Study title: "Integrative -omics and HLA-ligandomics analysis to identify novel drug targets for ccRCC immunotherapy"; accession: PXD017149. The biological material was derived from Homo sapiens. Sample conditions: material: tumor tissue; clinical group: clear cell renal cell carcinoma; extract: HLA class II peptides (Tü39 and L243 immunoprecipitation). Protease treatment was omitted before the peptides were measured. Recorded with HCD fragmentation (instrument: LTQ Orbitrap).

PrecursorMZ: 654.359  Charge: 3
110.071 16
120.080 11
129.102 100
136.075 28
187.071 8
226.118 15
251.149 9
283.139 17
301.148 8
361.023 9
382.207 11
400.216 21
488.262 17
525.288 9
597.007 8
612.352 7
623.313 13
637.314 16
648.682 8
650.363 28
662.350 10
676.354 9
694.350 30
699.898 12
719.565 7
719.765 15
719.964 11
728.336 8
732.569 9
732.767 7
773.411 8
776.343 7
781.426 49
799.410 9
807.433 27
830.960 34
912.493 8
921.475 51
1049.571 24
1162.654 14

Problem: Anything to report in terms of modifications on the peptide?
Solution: No, none to report.

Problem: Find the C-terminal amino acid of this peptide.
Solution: That is threonine (T).

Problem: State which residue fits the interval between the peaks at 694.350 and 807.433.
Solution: The spacing of 113.083 matches leucine or isoleucine (L/I), whose residue mass is 113.084.

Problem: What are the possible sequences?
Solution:
1) GDKVYVHLKNLASRPYT (99%)

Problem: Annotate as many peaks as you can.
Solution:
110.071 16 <Imm-H>
120.080 11 <unassigned>
129.102 100 <unassigned>
136.075 28 <Imm-Y>
187.071 8 <unassigned>
226.118 15 <unassigned>
251.149 9 <int HL>
283.139 17 <b3-H2O+>
301.148 8 <b3+>
361.023 9 <unassigned>
382.207 11 <b4-H2O+>
400.216 21 <b4+>
488.262 17 <unassigned>
525.288 9 <y9++>
597.007 8 <y15+++>
612.352 7 <unassigned>
623.313 13 <y5+>
637.314 16 <unassigned>
648.682 8 <p-NH3+++>
650.363 28 <y11++>
662.350 10 <b6+>
676.354 9 <unassigned>
694.350 30 <y6+>
699.898 12 <y12++>
719.565 7 <unassigned>
719.765 15 <unassigned>
719.964 11 <unassigned>
728.336 8 <unassigned>
732.569 9 <unassigned>
732.767 7 <unassigned>
773.411 8 <unassigned>
776.343 7 <unassigned>
781.426 49 <y13++>
799.410 9 <b7+>
807.433 27 <y7+>
830.960 34 <y14++>
912.493 8 <b8+>
921.475 51 <y8+>
1049.571 24 <y9+>
1162.654 14 <y10+>